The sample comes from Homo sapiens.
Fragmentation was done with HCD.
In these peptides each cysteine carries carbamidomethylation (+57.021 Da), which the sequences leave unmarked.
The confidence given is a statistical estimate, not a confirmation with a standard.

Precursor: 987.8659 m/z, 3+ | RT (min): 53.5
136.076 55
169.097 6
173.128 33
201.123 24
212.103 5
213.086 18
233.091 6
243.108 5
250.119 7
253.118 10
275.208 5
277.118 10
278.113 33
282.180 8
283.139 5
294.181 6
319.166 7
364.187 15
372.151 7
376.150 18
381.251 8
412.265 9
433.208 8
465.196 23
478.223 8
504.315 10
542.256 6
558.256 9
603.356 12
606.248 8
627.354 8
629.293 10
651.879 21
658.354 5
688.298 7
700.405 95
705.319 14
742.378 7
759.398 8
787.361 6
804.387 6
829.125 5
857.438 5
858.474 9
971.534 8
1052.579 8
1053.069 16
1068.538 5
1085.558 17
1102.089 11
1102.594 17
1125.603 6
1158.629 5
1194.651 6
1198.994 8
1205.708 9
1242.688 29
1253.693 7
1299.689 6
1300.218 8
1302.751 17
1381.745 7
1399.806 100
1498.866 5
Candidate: SLYNPAIVYANQEVPPPVEQQLVHKK
Conf.: 90%
Other candidates: -
Modifications: none | Calculated monoisotopic mass: 2960.5760 Da | Share of listed intensity explained: 70% | Bond coverage: 12 of 25 | Measured neutral mass: 2960.576 Da
Ion assignments: immonium Y (136.076), int PA (169.097), a2 (173.128), b2 (201.123), int NP (212.103), int NQ (243.108), int YN-CO (250.119), y2 (275.208), int YN (278.113), int PAI (282.180), int NPA (283.139), int VPP (294.181), b3 (364.187), int NQE (372.151), int PAIV (381.251), y3 (412.265), b4 (478.223), b5-NH3 (558.256), y10++ (603.356), b6-NH3 (629.293), y11++ (651.879), y12++ (700.405), b7-NH3 (742.378), b7 (759.398), b8 (858.474), y18++ (1052.579), y19++ (1102.089), y19++ iso1 (1102.594), y20++ (1158.629), y10 (1205.708), y22++ (1242.688), y23++ (1299.689), y11 (1302.751), y12 (1399.806), y13 (1498.866)